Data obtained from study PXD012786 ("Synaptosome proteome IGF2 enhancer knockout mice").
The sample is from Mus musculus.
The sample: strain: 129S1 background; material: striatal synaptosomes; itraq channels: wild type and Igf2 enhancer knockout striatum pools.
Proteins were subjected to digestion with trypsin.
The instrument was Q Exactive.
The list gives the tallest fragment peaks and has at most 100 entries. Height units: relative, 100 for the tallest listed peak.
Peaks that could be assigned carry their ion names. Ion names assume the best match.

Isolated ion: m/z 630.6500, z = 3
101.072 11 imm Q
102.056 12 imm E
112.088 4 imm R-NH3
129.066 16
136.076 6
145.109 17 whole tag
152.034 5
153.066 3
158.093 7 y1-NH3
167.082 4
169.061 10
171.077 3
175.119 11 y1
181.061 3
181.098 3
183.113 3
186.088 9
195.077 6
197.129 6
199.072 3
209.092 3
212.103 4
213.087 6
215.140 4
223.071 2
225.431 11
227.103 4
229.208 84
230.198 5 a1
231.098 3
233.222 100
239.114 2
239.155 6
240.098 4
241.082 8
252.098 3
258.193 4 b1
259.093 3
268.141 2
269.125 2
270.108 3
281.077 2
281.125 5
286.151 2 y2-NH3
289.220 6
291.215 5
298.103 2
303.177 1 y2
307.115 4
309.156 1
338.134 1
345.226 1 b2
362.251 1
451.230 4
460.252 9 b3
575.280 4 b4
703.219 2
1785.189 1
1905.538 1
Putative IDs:
1. (itraq4)-LSDDNTIGQEEIQQR | fairly high, 90%
Precursor mass error: +1.8 ppm | Matched intensity: 19% | Bonds covered: 6 of 14 | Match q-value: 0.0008 | Protein's organism: Mus musculus | Observed mass: 1888.928 Da